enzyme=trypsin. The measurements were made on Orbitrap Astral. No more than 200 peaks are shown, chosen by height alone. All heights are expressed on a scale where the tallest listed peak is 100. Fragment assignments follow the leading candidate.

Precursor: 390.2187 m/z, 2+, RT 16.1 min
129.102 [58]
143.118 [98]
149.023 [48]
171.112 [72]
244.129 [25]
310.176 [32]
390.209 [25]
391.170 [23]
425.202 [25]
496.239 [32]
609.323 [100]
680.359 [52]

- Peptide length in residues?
  It contains 7 residues.

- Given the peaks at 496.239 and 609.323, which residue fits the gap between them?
  The difference is 113.084, which corresponds to leucine or isoleucine (L/I), residue mass 113.084.

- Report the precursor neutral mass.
  Evaluating 2 × (m/z − 1.00728) gives 778.423 Da.

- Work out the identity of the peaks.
  310.176 [y2] | 425.202 [y3] | 496.239 [y4] | 609.323 [y5] | 680.359 [y6] | 171.112 [b2] | 143.118 [a2] | 244.129 [internal DK]

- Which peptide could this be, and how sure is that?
  VALADKY
Confidence: 99%
Other contenders: none

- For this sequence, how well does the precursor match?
  +0.4 ppm, based on a calculated m/z of 390.2185.

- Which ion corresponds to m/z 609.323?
  The ion at m/z 609.323 is y5, corresponding to the last 5 residues (LADKY), charge 1+.

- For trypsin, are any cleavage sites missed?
  The missed-cleavage count is 1, with no cut after K6.

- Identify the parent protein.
  Small ribosomal subunit protein uS14 (rpsN, P0AG61), residues 14 to 20.